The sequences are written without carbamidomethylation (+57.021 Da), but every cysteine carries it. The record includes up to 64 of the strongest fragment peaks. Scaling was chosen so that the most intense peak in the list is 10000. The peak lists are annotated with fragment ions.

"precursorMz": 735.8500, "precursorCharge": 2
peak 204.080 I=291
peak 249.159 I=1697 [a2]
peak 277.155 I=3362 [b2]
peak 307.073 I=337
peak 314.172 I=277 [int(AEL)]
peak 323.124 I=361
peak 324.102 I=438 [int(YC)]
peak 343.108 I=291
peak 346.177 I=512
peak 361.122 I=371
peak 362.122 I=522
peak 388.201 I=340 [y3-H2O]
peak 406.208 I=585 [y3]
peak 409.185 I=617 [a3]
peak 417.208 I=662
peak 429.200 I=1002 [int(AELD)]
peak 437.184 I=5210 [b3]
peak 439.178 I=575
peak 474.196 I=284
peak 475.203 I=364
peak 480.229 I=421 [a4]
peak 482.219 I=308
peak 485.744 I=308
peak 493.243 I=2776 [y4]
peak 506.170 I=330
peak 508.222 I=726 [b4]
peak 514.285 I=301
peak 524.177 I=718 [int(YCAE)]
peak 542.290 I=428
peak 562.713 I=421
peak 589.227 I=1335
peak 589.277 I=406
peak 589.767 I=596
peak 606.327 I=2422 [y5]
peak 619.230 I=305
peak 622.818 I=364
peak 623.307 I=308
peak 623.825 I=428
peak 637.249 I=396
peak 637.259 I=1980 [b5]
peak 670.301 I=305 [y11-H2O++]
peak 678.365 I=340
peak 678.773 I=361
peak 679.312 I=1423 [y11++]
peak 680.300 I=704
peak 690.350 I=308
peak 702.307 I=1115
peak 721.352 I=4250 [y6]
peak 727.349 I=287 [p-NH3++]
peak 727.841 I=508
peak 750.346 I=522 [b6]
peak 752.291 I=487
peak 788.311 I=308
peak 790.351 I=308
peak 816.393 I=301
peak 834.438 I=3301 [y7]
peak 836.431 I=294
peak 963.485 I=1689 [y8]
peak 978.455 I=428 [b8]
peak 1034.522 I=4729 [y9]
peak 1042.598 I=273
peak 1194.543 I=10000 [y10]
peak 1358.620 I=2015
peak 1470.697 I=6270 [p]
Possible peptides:
- IYCAELDLSQMK	confident
PTMs: only the fixed ones
Elemental formula: C63H103N15O21S2
Bonds covered: 9 of 11
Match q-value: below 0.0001
Source protein: Protein PUN1 (PUN1, Q06991)
Protein's organism: Saccharomyces cerevisiae
Observed mass: 1469.685 Da
Residues the ladder does not order: Q10-K12

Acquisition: The sample comes from Saccharomyces cerevisiae. Vacuoles were isolated from wild-type and vps35 deletion Saccharomyces cerevisiae grown to stationary phase and analysed by label-free proteomics. The aim was to identify retromer cargoes that accumulate in vacuoles when the retromer subunit Vps35 is missing. Sample conditions: strain: BY4741; material: isolated vacuoles; genotype: vps35 deletion; time: stationary phase. The sample was digested using trypsin. Which instrument? timsTOF Pro.